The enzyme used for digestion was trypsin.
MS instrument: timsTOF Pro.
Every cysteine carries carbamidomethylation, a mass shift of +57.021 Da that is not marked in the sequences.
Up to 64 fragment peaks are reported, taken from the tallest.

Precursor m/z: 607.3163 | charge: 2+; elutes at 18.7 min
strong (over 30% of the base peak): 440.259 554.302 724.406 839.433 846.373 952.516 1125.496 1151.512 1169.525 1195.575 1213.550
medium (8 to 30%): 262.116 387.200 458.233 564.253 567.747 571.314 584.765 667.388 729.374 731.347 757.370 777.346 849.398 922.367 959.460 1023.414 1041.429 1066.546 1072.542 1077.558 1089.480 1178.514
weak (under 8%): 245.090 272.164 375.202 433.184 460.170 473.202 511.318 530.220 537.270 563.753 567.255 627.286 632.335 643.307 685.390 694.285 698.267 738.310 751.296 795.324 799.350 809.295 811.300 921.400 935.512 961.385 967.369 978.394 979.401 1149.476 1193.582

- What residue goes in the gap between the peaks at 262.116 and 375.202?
  The spacing of 113.086 matches leucine or isoleucine (L/I), whose residue mass is 113.084.

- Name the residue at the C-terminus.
  R (arginine).

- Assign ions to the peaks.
  y4 (440.259); y5 (554.302); y6 (667.388); y7 (724.406); y8 (839.433); y9 (952.516); b2 (262.116); b3 (375.202); y5-NH3 (537.270); b2-NH3 (245.090); b4-NH3 (473.202); b5-NH3 (530.220); b6-NH3 (643.307)

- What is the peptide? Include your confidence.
  1) FNLDGINPAPR: 99%

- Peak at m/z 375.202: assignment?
  Peak at m/z 375.202, assigned b3: the first 3 residues (FNL), charge 1+.

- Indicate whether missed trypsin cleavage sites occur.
  Missed sites: 0.

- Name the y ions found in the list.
  y4, y5, y6, y7, y8 and y9.